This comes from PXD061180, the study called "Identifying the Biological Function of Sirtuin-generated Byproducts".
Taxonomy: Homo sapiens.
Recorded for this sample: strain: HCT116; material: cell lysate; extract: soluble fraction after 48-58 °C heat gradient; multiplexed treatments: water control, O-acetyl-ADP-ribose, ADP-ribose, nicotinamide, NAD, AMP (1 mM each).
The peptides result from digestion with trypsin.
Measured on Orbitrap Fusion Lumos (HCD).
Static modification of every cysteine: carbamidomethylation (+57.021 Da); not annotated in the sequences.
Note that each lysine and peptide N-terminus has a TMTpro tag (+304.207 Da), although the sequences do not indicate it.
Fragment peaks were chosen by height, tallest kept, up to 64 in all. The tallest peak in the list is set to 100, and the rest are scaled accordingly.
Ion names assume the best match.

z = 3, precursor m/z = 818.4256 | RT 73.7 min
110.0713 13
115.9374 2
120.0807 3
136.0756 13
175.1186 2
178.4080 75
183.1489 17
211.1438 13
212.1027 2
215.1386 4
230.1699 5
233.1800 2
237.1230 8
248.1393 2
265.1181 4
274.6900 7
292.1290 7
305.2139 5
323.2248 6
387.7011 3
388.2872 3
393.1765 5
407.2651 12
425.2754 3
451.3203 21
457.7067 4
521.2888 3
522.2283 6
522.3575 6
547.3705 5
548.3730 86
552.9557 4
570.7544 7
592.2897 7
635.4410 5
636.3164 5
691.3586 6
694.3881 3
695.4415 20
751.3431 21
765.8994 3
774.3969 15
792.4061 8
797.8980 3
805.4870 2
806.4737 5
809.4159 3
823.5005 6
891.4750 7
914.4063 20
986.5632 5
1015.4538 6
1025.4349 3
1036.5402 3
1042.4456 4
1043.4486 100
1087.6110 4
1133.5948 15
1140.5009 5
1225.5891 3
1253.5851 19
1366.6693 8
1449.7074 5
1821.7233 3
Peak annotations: Imm-F (120.0807) | Imm-Y (136.0756) | internal-PI-CO (183.1489) | internal-PI (211.1438) | internal-IT (215.1386) | internal-TY-CO (237.1230) | internal-TY (265.1181) | y2 2+ (274.6900) | internal-YQ (292.1290) | whole tag (305.2139) | internal-TYQ (393.1765) | internal-PIIT (425.2754) | y1 (451.3203) | b2 (521.2888) | y2 (548.3730) | b3 (636.3164) | y3 (695.4415) | b4 (751.3431) | y4-H2O (805.4870) | y4-NH3 (806.4737) | y4 (823.5005) | b5 (914.4063) | y5 (986.5632) | a6 (1015.4538) | b6-H2O (1025.4349) | b6 (1043.4486) | y6 (1087.6110) | b7 (1140.5009) | a8 (1225.5891) | b8 (1253.5851) | b9 (1366.6693) | b10-H2O (1449.7074)
Match: SEDDYEPIITYQFPK (99%)
Modified residues: only the fixed ones
Elemental formula: C101[13C]14H171N19[15N]4O35
Matched intensity: 64%
Backbone bonds with an ion: 13 of 14
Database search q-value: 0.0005
Measured neutral mass: 2452.255 Da
Order not fixed by the main ion series: S1-E2